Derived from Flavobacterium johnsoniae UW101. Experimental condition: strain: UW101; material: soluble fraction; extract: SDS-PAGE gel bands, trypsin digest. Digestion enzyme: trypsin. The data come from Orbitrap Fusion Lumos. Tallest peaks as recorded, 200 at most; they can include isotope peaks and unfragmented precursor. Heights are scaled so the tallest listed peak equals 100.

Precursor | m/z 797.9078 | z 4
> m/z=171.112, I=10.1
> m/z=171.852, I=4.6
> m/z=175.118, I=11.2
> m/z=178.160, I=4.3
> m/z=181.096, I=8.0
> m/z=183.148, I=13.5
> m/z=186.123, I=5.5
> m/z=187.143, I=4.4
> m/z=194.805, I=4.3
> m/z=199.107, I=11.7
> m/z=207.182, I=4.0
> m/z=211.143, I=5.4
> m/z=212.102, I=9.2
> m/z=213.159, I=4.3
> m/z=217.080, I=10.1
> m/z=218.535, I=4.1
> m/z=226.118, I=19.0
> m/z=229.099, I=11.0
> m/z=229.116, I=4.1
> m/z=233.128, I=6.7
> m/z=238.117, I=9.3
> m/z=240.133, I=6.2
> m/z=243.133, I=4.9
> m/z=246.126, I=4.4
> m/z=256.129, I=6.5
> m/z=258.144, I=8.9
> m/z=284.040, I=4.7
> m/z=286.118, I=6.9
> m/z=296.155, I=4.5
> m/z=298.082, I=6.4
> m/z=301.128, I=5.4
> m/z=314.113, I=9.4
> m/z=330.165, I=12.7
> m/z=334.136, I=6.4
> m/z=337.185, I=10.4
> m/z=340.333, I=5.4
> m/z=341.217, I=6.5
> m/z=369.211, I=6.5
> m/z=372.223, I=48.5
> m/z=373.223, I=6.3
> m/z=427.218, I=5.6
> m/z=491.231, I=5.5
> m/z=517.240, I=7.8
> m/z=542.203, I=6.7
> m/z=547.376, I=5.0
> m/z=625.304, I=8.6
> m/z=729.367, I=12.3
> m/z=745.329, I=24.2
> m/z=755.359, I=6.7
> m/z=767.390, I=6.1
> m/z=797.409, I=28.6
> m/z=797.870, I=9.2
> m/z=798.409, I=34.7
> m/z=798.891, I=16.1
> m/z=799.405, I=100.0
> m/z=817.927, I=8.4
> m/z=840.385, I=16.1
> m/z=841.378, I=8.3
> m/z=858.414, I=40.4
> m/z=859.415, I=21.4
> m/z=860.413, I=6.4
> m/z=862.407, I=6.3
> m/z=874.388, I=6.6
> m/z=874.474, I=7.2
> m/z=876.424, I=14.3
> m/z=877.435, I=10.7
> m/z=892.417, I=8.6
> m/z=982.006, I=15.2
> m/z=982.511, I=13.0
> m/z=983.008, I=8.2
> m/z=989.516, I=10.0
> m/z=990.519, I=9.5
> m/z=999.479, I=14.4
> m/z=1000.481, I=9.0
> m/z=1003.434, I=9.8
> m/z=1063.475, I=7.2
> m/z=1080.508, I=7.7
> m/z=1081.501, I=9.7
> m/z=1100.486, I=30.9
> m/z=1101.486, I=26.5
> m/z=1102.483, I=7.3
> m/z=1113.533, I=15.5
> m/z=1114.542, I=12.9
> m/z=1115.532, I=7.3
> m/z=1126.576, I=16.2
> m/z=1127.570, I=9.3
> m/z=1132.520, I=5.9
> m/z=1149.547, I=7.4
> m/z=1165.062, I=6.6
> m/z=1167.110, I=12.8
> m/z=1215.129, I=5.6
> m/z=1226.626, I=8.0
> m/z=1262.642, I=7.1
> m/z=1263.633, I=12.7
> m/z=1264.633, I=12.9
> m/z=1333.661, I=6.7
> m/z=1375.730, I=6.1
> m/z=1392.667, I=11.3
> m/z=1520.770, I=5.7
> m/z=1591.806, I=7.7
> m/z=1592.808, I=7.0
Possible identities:
* KGWEPM(ox)LPTGISEIIKEHHLFGYHPQK (98%)
Mods: oxidation on M6
Molecular formula: C148H222N38O39S
Monoisotopic mass: 3187.6277 Da
Error: -8.0 ppm
Explained intensity: 35%
Bond coverage: 13 of 26
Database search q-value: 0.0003
Protein's organism: Flavobacterium johnsoniae
Order not shown by the fragments: K1-G2, W3-M6, P8-G10, S12-I15, G22-H24, P25-K27
Assignments:
b2 186.123
PTG-H2O internal 238.117
PTG internal 256.129
y2-NH3 258.144
ISE internal 330.165
LPTG internal 369.211
y3 372.223
y3 M+1 373.223
y6 729.367
b6 745.329
b7 858.414
b7 M+1 859.415
b7 M+2 860.413
y7 876.424
y7 M+1 877.435
y16^2 982.006
y16^2 M+1 982.511
y16^2 M+2 983.008
y8 989.516
y8 M+1 990.519
b10 1113.533
b10 M+1 1114.542
y9 1126.576
y9 M+1 1127.570
b11 1226.626
y10 1263.633
y10 M+1 1264.633
y11 1392.667
y12 1520.770